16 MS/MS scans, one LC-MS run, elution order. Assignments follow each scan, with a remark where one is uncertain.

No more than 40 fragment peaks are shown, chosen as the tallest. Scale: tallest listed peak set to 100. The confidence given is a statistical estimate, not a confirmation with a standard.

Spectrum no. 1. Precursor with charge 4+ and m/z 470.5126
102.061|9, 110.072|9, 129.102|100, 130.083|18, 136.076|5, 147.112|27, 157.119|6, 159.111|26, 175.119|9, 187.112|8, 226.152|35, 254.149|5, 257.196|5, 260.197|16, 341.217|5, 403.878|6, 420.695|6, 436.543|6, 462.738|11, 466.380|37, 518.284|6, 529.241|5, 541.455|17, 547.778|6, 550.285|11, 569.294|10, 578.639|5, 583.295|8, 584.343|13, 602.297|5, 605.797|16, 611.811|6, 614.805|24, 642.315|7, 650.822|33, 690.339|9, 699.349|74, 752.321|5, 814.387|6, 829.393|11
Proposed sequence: KKPKPPAQNEDKEELK (prob. 0.90)
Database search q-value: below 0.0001
Fragment matches: b2++ (129.102); y1 (147.112); b6+++ (226.152); b2 (257.196); y2 (260.197); y4 (518.284); y10++ (602.297); y11-NH3++ (642.315); y11++ (650.822); y12-H2O++ (690.339); y12++ (699.349)

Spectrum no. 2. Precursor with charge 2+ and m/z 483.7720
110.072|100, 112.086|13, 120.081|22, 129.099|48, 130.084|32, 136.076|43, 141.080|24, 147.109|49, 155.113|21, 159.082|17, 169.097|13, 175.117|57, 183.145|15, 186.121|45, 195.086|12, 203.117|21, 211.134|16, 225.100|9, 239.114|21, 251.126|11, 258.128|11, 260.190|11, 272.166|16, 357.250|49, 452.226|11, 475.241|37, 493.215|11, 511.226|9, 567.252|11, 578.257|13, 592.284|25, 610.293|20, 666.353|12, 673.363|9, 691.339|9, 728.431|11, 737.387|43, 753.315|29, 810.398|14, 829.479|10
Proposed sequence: HTGGASVPLK (prob. 0.90)
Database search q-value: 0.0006
Fragment matches: imm(H) (110.072); y1-NH3 (130.084); b2 (239.114); y3 (357.250); b6-H2O (493.215); b6 (511.226); b7-H2O (592.284); b7 (610.293); y8 (728.431); y9 (829.479)

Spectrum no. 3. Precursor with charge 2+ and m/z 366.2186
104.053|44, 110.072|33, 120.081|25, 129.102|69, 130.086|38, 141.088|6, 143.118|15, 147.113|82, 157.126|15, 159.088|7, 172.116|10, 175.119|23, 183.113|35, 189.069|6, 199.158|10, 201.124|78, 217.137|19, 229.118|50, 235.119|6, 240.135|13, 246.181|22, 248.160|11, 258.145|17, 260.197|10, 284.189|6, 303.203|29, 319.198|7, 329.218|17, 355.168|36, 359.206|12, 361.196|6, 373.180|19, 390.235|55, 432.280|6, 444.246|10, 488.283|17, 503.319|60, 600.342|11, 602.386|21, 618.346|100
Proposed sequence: LDLSGVK (prob. 0.99)
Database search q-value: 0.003
Fragment matches: y1-H2O (129.102); y1-NH3 (130.086); y1 (147.113); a2 (201.124); b2 (229.118); internal LSG-H2O (240.135); y2 (246.181); internal LSG (258.145); y3 (303.203); y4 (390.235); y5 (503.319); y6-H2O (600.342); y6 (618.346)

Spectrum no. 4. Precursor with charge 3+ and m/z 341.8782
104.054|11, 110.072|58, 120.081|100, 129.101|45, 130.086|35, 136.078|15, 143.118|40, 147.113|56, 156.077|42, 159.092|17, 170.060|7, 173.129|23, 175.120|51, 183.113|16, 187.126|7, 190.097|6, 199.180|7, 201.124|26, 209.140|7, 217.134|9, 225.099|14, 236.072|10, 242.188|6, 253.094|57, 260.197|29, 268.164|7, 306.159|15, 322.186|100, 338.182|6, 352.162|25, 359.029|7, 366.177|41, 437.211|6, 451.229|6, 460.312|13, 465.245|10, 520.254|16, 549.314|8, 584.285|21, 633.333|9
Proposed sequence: LDHVVSIIK (prob. 0.99)
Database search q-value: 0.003
Fragment matches: imm(H) (110.072); y1-H2O (129.101); y1-NH3 (130.086); y1 (147.113); a2 (201.124); y2-H2O (242.188); y2 (260.197); a3 (338.182); internal DHV (352.162); b3 (366.177); internal DHVV (451.229); y4 (460.312); b4 (465.245); b6-H2O (633.333)

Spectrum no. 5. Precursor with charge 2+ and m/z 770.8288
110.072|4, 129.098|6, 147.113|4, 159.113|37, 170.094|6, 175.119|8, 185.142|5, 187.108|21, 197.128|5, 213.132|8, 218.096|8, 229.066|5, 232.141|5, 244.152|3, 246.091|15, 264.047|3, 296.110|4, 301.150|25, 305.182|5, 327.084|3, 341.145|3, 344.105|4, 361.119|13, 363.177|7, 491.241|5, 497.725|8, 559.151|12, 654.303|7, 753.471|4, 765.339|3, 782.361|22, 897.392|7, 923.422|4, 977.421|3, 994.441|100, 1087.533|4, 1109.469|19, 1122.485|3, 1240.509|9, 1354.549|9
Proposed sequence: SVNMDPDQYQMGR (prob. 0.99)
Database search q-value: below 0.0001
Fragment matches: a2 (159.113); y1 (175.119); b2 (187.108); internal NM-CO (218.096); y2 (232.141); internal NM (246.091); b3 (301.150); internal PDQ (341.145); internal NMD (361.119); y3 (363.177); y4 (491.241); y8++ (497.725); y5 (654.303); y6-NH3 (765.339); y6 (782.361); y7 (897.392); y8-NH3 (977.421); y8 (994.441); y9 (1109.469); y10 (1240.509); y11 (1354.549)

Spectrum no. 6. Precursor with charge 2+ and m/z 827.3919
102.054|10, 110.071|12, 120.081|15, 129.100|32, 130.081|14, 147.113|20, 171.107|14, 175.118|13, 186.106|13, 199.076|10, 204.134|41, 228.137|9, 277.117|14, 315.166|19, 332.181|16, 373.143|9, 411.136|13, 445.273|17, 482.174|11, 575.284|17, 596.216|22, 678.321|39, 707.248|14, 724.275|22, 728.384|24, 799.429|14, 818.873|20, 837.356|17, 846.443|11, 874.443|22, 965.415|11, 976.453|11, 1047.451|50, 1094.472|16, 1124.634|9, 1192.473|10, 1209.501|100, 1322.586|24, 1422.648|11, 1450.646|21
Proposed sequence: RYETQPVC[Methylthio]ADLQGK (prob. 0.99)
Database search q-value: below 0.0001
Fragment matches: imm(E) (102.054); y1 (147.113); y2 (204.134); y3-NH3 (315.166); y4 (445.273); b5 (678.321); parent-NH3++ (818.873); a7 (846.443); b7 (874.443); y9 (976.453); b9 (1094.472); b10-NH3 (1192.473); b10 (1209.501); b11 (1322.586); a12 (1422.648); b12 (1450.646)
Probably mixed in: LGGSEDEQIQNAC[Methylthio]DK, charge 2, m/z 826.85; its peaks: y3 (411.136); y4 (482.174); y5 (596.216); y6 (724.275); y7 (837.356); y8 (965.415)

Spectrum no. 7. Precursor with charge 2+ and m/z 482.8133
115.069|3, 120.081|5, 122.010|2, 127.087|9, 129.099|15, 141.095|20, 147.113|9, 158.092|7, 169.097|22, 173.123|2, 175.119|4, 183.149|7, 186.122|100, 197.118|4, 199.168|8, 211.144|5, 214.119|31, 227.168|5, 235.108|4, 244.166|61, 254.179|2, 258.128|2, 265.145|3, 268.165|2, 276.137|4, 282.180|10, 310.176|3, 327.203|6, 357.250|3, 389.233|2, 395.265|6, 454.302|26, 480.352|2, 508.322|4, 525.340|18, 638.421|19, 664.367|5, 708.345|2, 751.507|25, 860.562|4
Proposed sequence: NVIIAPLPK (prob. 0.99)
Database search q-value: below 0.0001
Fragment matches: y1 (147.113); internal AP (169.097); internal PL-CO (183.149); a2 (186.122); internal PL (211.144); b2 (214.119); y2 (244.166); internal IAP (282.180); b3-NH3 (310.176); b3 (327.203); y3 (357.250); internal IIAP (395.265); y4 (454.302); y5 (525.340); y6 (638.421); y7 (751.507)

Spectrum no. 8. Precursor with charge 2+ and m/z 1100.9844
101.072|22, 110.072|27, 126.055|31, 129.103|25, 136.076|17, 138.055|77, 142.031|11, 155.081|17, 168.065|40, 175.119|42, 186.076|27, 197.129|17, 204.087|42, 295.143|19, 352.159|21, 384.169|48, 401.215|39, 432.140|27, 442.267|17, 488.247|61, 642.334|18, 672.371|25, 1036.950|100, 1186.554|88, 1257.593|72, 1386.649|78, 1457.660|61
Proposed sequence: AGPGC[Methylthio]PSQAEAGGEEAAALSPER (prob. 0.90)
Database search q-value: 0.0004
Fragment matches: a2 (101.072); internal GP (155.081); y1 (175.119); y3 (401.215); b5 (432.140); y4 (488.247); y6 (672.371); y21++ (1036.950); y12 (1186.554); y13 (1257.593); y14 (1386.649); y15 (1457.660)

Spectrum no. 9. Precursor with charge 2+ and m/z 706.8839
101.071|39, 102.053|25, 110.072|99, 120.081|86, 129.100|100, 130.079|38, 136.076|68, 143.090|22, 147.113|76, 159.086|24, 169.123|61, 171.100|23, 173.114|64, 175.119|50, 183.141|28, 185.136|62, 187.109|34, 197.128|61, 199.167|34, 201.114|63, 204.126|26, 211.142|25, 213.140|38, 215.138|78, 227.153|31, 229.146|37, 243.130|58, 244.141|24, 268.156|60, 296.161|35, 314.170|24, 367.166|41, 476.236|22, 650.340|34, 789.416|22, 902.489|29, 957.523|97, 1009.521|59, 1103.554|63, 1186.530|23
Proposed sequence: ELAAAPALSLDDVK (prob. 0.90)
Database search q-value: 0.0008
Fragment matches: a1 (102.053); y1 (147.113); a2 (215.138); b2 (243.130); b3-H2O (296.161); b3 (314.170); y4 (476.236); y9 (957.523)

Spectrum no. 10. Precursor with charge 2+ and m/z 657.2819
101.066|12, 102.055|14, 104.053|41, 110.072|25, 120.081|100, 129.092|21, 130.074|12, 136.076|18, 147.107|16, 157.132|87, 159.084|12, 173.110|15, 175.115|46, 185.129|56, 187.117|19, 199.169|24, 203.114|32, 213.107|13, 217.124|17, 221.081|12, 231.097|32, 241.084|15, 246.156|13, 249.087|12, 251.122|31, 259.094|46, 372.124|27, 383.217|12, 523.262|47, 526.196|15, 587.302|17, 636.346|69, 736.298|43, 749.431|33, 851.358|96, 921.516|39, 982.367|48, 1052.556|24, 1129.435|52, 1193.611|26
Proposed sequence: AIFMDC[Methylthio]GFHAR (prob. 0.99)
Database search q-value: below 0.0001
Fragment matches: imm(M) (104.053); imm(H) (110.072); imm(F) (120.081); a2 (157.132); b2 (185.129); y2 (246.156); y3 (383.217); y5 (587.302); y6 (736.298); y8 (982.367); y9 (1129.435)
Probably mixed in: EEMATILSFNR, charge 2, m/z 655.82; its peaks: b2 (259.094); y4 (523.262); y5 (636.346); y6 (749.431); y8 (921.516); y9 (1052.556)

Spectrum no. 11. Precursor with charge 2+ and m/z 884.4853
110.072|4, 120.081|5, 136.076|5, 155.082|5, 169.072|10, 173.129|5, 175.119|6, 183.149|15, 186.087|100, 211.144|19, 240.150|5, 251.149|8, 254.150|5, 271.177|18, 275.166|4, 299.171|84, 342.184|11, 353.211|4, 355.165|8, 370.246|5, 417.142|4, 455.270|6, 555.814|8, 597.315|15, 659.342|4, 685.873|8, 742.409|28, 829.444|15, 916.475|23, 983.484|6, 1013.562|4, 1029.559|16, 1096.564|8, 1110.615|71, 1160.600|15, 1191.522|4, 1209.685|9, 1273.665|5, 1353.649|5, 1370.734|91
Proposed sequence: ANIVPLMLSSPEQIQK (prob. 0.99)
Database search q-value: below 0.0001
Fragment matches: internal PL-CO (183.149); b2 (186.087); internal PL (211.144); a3 (271.177); b3 (299.171); internal PLM (342.184); internal PEQ (355.165); y3-H2O (370.246); internal PLML (455.270); y12++ (685.873); y6 (742.409); y7 (829.444); y8 (916.475); y9 (1029.559); y10 (1160.600); y12 (1370.734)
Probably mixed in: GPLEYVPPAEVTVLER, charge 2, m/z 884.98; its peaks: b2 (155.082); y1 (175.119); b6 (659.342); y9 (1013.562); y10 (1110.615); y11 (1209.685)

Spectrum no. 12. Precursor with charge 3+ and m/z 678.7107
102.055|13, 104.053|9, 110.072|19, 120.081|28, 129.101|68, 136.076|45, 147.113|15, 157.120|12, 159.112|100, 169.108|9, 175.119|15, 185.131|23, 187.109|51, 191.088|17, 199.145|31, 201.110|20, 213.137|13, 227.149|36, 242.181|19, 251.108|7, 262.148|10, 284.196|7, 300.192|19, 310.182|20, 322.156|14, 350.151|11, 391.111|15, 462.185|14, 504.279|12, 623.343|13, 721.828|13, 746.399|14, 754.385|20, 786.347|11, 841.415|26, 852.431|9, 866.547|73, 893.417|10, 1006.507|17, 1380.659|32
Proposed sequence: SVLLLKPEAELSMAEIYK (prob. 0.90)
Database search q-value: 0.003
Fragment matches: imm(E) (102.055); imm(M) (104.053); y1-H2O (129.101); imm(Y) (136.076); y1 (147.113); a2 (159.112); b2 (187.109); b3 (300.192); y2 (310.182); y5 (623.343); y6 (754.385); y7 (841.415); y12 (1380.659)

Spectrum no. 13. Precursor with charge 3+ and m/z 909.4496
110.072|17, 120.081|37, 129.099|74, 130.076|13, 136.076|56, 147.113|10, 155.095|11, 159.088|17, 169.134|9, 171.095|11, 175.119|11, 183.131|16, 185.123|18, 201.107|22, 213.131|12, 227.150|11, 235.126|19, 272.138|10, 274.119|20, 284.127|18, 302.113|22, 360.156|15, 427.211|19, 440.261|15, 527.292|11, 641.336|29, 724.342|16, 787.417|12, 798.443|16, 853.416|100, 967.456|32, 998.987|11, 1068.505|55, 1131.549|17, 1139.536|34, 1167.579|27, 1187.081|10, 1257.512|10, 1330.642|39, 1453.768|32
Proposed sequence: YFKPGMPFDLTVYVTNPDNSPAPR (prob. 0.90)
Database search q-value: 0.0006
Fragment matches: imm(F) (120.081); imm(Y) (136.076); y1 (175.119); internal PFD (360.156); y8++ (427.211); y4 (440.261); y5 (527.292); y6 (641.336); b6 (724.342); y8 (853.416); y9 (967.456); y10 (1068.505); y11 (1167.579); y12 (1330.642)

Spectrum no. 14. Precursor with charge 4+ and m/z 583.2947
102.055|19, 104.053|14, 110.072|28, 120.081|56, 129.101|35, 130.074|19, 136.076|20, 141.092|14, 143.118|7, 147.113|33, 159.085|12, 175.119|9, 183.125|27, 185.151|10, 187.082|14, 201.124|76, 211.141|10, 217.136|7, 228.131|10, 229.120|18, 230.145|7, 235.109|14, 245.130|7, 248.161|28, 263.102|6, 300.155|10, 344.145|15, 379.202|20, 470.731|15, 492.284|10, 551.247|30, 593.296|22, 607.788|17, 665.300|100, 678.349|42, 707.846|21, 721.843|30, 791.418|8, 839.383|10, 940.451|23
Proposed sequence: DIDFLKESEHDLPLGEIMTK (prob. 0.99)
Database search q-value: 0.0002
Fragment matches: imm(E) (102.055); imm(M) (104.053); imm(H) (110.072); imm(F) (120.081); y1-H2O (129.101); y1 (147.113); a2 (201.124); internal IM-CO (217.136); b2 (229.120); internal DF-CO (235.109); internal IM (245.130); y2 (248.161); internal DF (263.102); internal LGE (300.155); b3 (344.145); y3 (379.202); y4 (492.284); b10++ (607.788); b11++ (665.300); y6 (678.349); b12++ (721.843)

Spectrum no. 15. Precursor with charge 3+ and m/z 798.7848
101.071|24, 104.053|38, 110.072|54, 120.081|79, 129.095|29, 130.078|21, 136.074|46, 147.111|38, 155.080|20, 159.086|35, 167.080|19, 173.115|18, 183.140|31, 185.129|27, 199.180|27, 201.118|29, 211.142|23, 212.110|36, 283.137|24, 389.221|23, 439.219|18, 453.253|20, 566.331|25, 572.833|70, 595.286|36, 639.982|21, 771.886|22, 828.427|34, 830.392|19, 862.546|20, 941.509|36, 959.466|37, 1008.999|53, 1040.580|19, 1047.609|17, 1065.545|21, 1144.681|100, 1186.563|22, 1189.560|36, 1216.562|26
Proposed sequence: SAPNIQLPSLSAAPGQTIQFLLK (prob. 0.60)
Fragment matches: imm(Q) (101.071); imm(F) (120.081); y1 (147.111); internal APN (283.137); y10++ (572.833); y9 (1047.609)

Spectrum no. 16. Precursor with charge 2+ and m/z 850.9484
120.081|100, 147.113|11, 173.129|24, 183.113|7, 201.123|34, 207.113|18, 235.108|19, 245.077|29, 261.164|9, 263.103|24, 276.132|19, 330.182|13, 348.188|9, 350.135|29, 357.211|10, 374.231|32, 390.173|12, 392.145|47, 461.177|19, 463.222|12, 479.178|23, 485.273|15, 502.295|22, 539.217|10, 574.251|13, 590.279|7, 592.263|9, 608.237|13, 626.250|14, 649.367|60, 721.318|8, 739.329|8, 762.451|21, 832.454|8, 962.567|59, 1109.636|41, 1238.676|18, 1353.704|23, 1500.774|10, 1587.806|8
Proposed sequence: ISFDEFISIFQNLK (prob. 0.99)
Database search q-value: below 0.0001
Fragment matches: imm(F) (120.081); y1 (147.113); a2 (173.129); b2-H2O (183.113); b2 (201.123); internal SF-CO (207.113); internal SF (235.108); internal DE (245.077); internal FD (263.103); internal FQ (276.132); b3-H2O (330.182); b3 (348.188); internal SFD (350.135); y3-NH3 (357.211); internal FDE (392.145); b4 (463.222); internal SFDE (479.178); y4-NH3 (485.273); y4 (502.295); internal FDEF (539.217); b5-H2O (574.251); b5 (592.263); y5 (649.367); b6-H2O (721.318); b6 (739.329); y6 (762.451); y7-NH3 (832.454); y8 (962.567); y9 (1109.636); y10 (1238.676); y11 (1353.704); y12 (1500.774); y13 (1587.806)

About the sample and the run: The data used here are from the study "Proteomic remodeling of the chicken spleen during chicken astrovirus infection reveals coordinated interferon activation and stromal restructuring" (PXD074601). The sample derives from Gallus gallus. Sample conditions: strain: specific-pathogen-free White Leghorn; material: spleen; time: 4 days post-infection. The digesting enzyme was trypsin. The peptides were measured on Q Exactive.